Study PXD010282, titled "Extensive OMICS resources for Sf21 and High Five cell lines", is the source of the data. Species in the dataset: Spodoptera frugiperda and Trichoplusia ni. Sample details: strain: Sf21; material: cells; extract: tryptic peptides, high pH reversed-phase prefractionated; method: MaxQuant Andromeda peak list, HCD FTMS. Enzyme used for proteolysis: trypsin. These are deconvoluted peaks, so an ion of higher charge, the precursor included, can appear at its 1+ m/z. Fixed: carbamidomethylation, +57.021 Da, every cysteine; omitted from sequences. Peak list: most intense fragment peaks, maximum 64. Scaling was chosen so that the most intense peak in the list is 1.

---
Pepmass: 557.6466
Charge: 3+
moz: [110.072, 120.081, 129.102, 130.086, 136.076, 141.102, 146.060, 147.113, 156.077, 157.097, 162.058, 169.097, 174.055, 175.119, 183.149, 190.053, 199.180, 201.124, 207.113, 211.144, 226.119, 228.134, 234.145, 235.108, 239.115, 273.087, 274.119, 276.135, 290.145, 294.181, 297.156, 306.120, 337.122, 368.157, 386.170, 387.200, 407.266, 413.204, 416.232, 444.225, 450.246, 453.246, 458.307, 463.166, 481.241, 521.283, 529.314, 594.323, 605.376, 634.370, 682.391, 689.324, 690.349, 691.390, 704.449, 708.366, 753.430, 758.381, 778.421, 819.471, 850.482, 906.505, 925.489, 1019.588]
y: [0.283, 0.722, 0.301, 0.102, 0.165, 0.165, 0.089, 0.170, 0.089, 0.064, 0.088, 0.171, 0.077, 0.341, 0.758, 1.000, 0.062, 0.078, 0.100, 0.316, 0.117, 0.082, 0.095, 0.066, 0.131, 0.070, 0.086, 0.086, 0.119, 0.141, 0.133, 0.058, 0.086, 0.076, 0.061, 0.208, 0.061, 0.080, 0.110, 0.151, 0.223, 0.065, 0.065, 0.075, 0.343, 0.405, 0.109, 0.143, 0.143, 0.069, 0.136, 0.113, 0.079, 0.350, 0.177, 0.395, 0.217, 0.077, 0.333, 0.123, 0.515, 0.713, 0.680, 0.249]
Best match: HTEILNLPAGAFLFK
Posterior probability: 0.99
Chemical formula: C80H123N19O20 | Calculated monoisotopic mass: 1669.9192 Da | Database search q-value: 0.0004 | Measured neutral mass: 1669.918 Da | Order not fixed by the main ion series: H1-T2, G10-F12
Explained peaks:
147.113  y1
294.181  y2
407.266  y3
682.391  y6
753.430  y7
850.482  y8
239.115  b2
368.157  b3
481.241  b4
594.323  b5
708.366  b6
129.102  y1-H2O
130.086  y1-NH3
453.246  a4
226.119  internal PAG
276.135  internal GAF
297.156  internal PAGA
444.225  internal PAGAF
110.072  H immonium
120.081  F immonium